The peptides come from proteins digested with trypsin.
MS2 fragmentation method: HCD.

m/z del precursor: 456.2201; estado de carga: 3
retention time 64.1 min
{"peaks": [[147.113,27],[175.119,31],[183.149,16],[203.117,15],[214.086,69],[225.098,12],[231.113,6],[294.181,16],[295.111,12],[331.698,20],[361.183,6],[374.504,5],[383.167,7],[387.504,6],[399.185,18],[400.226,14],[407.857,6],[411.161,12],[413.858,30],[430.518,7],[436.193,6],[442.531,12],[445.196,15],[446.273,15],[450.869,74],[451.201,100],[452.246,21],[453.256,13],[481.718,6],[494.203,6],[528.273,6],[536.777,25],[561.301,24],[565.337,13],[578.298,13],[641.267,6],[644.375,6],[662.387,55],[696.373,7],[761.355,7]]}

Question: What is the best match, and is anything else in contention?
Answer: FM(+15.99)SADHPLGTFK, 99%

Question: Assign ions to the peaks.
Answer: 662.387 [y6]; 147.113 [y1]; 536.777 [y10(2+)]; 452.246 [y4]; 331.698 [y6(2+)]; 294.181 [y2]; 400.226 [y7(2+)]; 565.337 [y5]; 295.111 [b2]; 411.161 [int(SADH)]; 231.113 [b2-CH4SO]; 641.267 [b6-CH4SO]; 644.375 [y6-H2O]

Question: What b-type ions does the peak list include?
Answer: b2.

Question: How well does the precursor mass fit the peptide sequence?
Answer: The expected m/z is 456.2202, making the error -0.2 ppm.